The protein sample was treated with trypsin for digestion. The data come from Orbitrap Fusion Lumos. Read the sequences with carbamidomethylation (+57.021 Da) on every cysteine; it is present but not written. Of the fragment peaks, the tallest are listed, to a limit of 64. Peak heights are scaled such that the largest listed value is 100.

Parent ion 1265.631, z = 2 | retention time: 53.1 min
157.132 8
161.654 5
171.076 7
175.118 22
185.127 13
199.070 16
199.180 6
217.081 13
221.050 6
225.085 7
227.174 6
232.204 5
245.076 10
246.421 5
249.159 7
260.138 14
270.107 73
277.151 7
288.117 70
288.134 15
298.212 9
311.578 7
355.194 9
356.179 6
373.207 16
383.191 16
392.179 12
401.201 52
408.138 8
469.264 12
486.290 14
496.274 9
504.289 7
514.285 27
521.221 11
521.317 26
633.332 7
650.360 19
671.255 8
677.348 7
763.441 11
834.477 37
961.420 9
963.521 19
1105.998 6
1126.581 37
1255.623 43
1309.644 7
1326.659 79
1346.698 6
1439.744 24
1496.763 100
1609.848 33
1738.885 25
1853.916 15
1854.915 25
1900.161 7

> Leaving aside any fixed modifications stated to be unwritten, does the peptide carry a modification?
Affirmative: deamidation on N1.

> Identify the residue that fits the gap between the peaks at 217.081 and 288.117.
A residue mass of 71.037, that of alanine (A), matches the observed gap of 71.036.

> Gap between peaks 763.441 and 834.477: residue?
The gap equals 71.036 and corresponds to alanine (A), which has a residue mass of 71.037.

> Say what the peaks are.
- 157.13: int. AI-28
- 175.12: y1
- 185.13: int. AI
- 199.07: b2-18
- 199.18: int. IL-28
- 217.08: b2
- 227.17: int. IL
- 245.08: int. DE
- 249.16: int. LY-28
- 270.11: b3-18
- 277.15: int. LY
- 288.12: b3
- 298.21: int. AIL
- 373.21: a4
- 383.19: b4-18
- 392.18: int. LYD
- 401.20: b4
- 408.14: int. YDE
- 486.29: a5
- 496.27: b5-18
- 504.29: y4-17
- 514.29: b5
- 521.22: int. LYDE
- 521.32: y4
- 633.33: y5-17
- 650.36: y5
- 677.35: b6
- 763.44: y6
- 834.48: y7
- 963.52: y8
- 1126.58: y9
- 1255.62: y10
- 1309.64: y11-17
- 1326.66: y11
- 1439.74: y12
- 1496.76: y13
- 1609.85: y14
- 1738.89: y15
- 1853.92: y16
- 1854.92: y16 iso1

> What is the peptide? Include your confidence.
1) N(deam)TAILYDELGLAEYEAIEAFKR | 0.98

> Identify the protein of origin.
Glucosamine-6-phosphate deaminase (nagB, A5FB65), residues 646 to 667.

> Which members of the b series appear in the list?
b2, b3, b4, b5 and b6.